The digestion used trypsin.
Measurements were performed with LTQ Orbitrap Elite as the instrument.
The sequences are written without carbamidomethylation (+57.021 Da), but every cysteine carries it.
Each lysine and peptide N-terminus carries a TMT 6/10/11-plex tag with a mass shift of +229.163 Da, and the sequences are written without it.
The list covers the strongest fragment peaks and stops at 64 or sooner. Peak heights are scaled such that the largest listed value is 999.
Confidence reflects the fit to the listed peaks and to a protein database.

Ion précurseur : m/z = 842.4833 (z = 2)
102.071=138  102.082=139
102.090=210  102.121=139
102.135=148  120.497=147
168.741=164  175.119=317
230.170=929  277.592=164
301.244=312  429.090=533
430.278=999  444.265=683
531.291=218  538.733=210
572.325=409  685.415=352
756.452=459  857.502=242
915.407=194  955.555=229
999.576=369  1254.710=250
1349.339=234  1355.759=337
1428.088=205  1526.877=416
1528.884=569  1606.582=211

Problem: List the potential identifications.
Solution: VDQLAAQLADLAAR
Estimated confidence: 0.99

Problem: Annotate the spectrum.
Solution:
| m/z | ion |
|---|---|
| 175.119 | y1 |
| 230.170 | whole tag |
| 301.244 | a1 |
| 430.278 | y4 |
| 444.265 | b2 |
| 572.325 | b3 |
| 685.415 | b4 |
| 756.452 | b5 |
| 857.502 | y8 |
| 955.555 | b7 |
| 999.576 | y10 |
| 1254.710 | b10 |
| 1355.759 | y13 |

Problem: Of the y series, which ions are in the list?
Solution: y1, y4, y8, y10 and y13.

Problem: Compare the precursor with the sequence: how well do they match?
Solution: From the calculated m/z, 842.4832, an error of +0.1 ppm follows.